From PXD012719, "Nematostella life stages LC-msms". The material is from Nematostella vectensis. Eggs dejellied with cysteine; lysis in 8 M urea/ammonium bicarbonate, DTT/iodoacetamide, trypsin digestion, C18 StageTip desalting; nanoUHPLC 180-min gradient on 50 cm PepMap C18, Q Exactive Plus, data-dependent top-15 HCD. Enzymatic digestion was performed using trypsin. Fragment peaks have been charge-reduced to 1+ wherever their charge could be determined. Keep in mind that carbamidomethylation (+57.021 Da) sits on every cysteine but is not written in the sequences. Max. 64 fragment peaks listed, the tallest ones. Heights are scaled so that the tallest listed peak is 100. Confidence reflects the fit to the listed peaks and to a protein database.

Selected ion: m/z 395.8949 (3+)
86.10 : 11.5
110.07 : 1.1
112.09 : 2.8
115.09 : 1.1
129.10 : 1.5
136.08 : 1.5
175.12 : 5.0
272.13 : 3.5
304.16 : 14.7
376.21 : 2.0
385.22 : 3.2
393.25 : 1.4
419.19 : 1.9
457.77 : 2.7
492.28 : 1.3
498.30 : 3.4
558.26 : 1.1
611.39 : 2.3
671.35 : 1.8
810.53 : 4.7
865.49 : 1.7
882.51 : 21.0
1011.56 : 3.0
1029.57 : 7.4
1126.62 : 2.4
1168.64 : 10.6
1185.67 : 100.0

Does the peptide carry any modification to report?
The answer is no.

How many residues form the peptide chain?
Number of residues: 9.

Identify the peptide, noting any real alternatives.
RDILLRDER
How sure: secure, 99%

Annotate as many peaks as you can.
86.10 [imm(L/I)], 112.09 [imm(R-NH3)], 175.12 [y1], 272.13 [b2], 304.16 [y2], 385.22 [b3], 419.19 [y3], 457.77 [y7++], 498.30 [b4], 558.26 [y4-NH3], 611.39 [b5], 671.35 [y5-NH3], 865.49 [b7-NH3], 882.51 [b7], 1011.56 [b8], 1029.57 [y8], 1185.67 [parent]

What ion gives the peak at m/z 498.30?
What appears at m/z 498.30 is b4, namely the first 4 residues (RDIL), charge 1+.

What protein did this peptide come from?
Alpha actinin (NEMVEDRAFT_v1g206855, A7S4X0), residues 618 to 626; the same sequence is also encoded elsewhere (other genes: 1).